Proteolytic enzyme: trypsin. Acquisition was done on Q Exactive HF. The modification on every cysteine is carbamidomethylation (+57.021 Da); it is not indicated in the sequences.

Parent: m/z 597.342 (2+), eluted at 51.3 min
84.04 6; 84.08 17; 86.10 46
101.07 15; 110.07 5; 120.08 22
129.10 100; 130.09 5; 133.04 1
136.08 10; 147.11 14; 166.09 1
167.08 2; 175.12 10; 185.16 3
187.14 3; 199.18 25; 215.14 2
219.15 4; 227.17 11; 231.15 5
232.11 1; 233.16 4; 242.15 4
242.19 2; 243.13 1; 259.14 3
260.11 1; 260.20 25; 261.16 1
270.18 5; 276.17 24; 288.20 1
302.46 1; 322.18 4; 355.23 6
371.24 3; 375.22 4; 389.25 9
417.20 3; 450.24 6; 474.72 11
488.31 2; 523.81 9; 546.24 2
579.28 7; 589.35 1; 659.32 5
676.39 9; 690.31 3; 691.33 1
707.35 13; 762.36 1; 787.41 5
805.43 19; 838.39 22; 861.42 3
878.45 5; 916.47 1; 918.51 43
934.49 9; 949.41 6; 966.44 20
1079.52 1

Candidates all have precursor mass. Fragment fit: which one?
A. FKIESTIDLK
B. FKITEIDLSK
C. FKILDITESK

A, FKIESTIDLK. How many b and y ions does each candidate match? 12 for A, 6 for B and 6 for C.

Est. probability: 0.99
Annotated peaks:
84.04,Imm-E-H2O
84.08,Imm-K-NH3
86.10,Imm-L/I
120.08,Imm-F
129.10,y1-H2O
130.09,y1-NH3
147.11,y1
187.14,internal TI-CO
215.14,internal TI
242.19,y2-H2O
243.13,internal IE
259.14,b2-NH3
260.20,y2
276.17,b2
371.24,b3-H2O
375.22,y3
389.25,b3
488.31,y4
523.81,y9++
589.35,y5
676.39,y6
787.41,y7-H2O
805.43,y7
916.47,b8-H2O
918.51,y8
934.49,b8
Probable co-eluting peptide: LLQMQEQFR (2+), giving y1 175.12, b2 227.17, y2 322.18, b3 355.23, y3 450.24, y4 579.28, y5 707.35, y6 838.39, y7 966.44